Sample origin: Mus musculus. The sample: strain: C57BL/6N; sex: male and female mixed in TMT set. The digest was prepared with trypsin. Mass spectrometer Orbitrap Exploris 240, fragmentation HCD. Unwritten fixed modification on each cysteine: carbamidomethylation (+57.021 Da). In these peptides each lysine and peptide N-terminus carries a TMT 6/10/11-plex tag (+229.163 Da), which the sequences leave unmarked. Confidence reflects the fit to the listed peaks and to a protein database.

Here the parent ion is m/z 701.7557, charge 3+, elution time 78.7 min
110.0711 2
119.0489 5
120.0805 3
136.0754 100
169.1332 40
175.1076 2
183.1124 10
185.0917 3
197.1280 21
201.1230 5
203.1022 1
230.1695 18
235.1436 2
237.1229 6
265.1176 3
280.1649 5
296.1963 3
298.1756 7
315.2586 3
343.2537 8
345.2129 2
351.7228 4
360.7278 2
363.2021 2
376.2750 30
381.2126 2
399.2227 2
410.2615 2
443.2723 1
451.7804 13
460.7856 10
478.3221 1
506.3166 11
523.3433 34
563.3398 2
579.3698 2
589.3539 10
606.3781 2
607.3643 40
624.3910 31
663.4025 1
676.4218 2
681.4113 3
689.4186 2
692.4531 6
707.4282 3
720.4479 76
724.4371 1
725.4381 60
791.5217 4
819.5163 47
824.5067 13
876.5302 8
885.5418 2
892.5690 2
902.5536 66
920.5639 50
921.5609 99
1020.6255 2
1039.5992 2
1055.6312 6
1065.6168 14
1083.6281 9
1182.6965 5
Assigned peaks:
120.0805  imm F
136.0754  imm Y
169.1332  int. VP-CO
175.1076  int. TT-CO
183.1124  int. VT-H2O
185.0917  int. TT-H2O
197.1280  int. VP
201.1230  int. VT
203.1022  int. TT
230.1695  intact tag
237.1229  int. YT-CO
265.1176  int. YT
280.1649  int. PVT-H2O
296.1963  int. VPV
298.1756  int. PVT
315.2586  a1
343.2537  b1
376.2750  y1
399.2227  int. PVTT
478.3221  a2
506.3166  b2
523.3433  y2
579.3698  a3
589.3539  b3-H2O
606.3781  y3-H2O
607.3643  b3
624.3910  y3
692.4531  a4
707.4282  y4-H2O
720.4479  b4
725.4381  y4
791.5217  a5
819.5163  b5
824.5067  y5
892.5690  a6
902.5536  b6-H2O
920.5639  b6
921.5609  y6
1020.6255  y7
1055.6312  a7
1065.6168  b7-H2O
1083.6281  b7
1182.6965  b8
Best candidate: LYTLVTYVPVTTFK, probability 0.99
Elemental formula: C97[13C]8H165N17[15N]2O25
Mass error: +0.9 ppm
Bonds covered: 13 of 13
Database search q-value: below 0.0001
From protein: Large ribosomal subunit protein eL31 (Rpl31, P62900)
Observed mass: 2102.245 Da
Order taken from the database: none